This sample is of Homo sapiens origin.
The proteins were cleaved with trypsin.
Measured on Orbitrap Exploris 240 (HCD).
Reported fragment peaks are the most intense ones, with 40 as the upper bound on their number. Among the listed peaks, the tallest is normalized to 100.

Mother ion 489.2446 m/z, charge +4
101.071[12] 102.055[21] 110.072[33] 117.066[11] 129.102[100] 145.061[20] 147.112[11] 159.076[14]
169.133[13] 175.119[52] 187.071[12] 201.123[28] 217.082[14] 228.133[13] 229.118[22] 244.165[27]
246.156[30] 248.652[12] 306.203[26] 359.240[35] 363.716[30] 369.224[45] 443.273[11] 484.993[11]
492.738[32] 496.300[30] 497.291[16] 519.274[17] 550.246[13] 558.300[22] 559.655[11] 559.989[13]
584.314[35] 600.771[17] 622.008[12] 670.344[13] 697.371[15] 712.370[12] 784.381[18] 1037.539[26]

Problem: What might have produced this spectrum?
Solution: DGTRKPVTDAENC[Propionamide]HLAR, 0.90

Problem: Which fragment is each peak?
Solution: y1 at 175.119, y3 at 359.240, H immonium at 110.072, y8^2+ at 492.738, y2 at 246.156, y4 at 496.300, b5 at 558.300, E immonium at 102.055, a2 at 145.061, y6 at 784.381, y10^2+ at 600.771, y9^2+ at 550.246, y5 at 670.344, y4^2+ at 248.652, int GTRK at 443.273, parent-NH3^4+ at 484.993